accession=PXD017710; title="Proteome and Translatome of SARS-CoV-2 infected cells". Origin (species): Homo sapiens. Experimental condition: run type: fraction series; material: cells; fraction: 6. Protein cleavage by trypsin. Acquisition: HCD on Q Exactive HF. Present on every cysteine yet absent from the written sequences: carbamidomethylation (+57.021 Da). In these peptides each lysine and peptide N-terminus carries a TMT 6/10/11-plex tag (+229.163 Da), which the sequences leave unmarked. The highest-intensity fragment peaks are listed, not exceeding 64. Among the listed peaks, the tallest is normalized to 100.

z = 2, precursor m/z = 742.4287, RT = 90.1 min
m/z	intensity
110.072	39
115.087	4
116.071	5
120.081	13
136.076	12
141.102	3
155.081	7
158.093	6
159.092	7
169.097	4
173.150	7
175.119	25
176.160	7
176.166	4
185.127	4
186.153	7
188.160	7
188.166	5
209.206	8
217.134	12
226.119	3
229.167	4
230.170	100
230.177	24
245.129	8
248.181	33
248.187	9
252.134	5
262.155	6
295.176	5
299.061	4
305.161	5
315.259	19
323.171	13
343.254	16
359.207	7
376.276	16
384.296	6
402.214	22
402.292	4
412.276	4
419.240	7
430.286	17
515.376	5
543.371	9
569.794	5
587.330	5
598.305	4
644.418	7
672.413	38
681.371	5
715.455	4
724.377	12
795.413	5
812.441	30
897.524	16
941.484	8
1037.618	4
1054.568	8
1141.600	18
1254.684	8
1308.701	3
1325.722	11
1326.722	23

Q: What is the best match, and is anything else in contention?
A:
1) LSLEAPGPAPFR, 0.99

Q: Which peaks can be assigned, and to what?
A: 120.081 -> immonium F, 158.093 -> y1-NH3, 175.119 -> y1, 226.119 -> int APG, 230.170 -> cleaved tag, 252.134 -> int PGP, 305.161 -> y2-NH3, 315.259 -> a1, 323.171 -> int APGP, 343.254 -> b1, 402.214 -> y3-NH3, 402.292 -> a2, 412.276 -> b2-H2O, 419.240 -> y3, 430.286 -> b2, 515.376 -> a3, 543.371 -> b3, 587.330 -> y5, 644.418 -> a4, 672.413 -> b4, 724.377 -> y7-NH3, 795.413 -> y8-NH3, 812.441 -> y8, 897.524 -> b7, 941.484 -> y9, 1054.568 -> y10, 1141.600 -> y11

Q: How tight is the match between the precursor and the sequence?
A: Against the calculated m/z of 742.4272, the error is +2.1 ppm.